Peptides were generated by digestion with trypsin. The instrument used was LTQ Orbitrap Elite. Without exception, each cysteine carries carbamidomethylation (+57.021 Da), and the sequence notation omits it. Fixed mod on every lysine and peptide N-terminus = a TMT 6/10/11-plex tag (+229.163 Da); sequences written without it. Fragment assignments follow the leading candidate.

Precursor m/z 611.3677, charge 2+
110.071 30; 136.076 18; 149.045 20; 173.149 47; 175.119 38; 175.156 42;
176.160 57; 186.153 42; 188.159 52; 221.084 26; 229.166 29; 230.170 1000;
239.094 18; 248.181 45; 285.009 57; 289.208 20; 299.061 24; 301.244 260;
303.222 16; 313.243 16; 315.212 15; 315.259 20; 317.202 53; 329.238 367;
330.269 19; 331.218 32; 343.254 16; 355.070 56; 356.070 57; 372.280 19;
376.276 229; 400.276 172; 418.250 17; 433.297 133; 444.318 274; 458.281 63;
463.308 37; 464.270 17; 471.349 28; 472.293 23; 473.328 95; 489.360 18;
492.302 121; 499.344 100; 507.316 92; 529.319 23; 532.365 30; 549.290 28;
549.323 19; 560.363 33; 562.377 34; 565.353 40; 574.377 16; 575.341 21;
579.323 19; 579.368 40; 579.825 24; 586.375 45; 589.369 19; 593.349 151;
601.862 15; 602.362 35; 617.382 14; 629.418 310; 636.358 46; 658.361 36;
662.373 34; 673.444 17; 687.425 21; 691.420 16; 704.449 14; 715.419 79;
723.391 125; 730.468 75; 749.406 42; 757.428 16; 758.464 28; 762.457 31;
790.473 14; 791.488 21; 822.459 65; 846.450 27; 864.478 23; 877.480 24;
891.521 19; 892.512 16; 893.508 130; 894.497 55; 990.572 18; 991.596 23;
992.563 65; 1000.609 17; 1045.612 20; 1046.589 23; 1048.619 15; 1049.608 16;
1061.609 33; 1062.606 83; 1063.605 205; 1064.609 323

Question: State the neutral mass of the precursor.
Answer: Computed: 1220.721 Da. Method: (m/z − 1.00728) × 2.

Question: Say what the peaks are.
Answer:
  376.276 y1
  507.316 y2
  636.358 y3
  723.391 y4
  822.459 y5
  329.238 b1
  400.276 b2
  499.344 b3
  586.375 b4
  715.419 b5
  301.244 a1
  372.280 a2
  471.349 a3
  687.425 a5
  602.362 prec-H2O^2
  230.170 intact tag

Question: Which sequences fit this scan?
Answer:
#1 VAVSEMK - very high